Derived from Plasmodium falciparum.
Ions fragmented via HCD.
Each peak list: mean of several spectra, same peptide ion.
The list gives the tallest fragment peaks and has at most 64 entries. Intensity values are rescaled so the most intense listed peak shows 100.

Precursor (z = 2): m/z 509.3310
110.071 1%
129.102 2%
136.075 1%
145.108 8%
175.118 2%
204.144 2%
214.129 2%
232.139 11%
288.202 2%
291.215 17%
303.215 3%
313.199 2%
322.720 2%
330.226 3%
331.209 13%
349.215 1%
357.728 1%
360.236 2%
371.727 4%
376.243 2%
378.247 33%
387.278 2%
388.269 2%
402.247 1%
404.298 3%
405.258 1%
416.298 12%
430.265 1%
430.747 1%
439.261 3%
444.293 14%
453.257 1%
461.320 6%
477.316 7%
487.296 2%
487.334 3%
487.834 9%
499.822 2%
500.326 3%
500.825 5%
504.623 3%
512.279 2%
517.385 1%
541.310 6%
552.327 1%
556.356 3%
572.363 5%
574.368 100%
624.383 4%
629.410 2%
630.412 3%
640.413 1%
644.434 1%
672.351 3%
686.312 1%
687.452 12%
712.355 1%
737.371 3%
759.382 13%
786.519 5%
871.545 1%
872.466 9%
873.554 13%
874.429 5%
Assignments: 145.11 intact tag | 204.14 a1 | 232.14 b1 | 291.22 y1 | 303.22 a2 | 313.20 b2-H2O | 331.21 b2 | 360.24 y2-H2O | 378.25 y2 | 416.30 a3 | 444.29 b3 | 477.32 y3 | 500.33 parent-H2O^2 | 556.36 y4-H2O | 574.37 y4 | 640.41 b5 | 687.45 y5 | 786.52 y6
Peptide: [iTRAQ4plex]-SVLPVSK[iTRAQ4plex]
Est. probability: 0.99
Modifications: an iTRAQ 4-plex tag on the N-terminus and an iTRAQ 4-plex tag on K7; Formula: C41[13C]6H84N10[15N]2O12; Theoretical neutral mass: 1016.6474 Da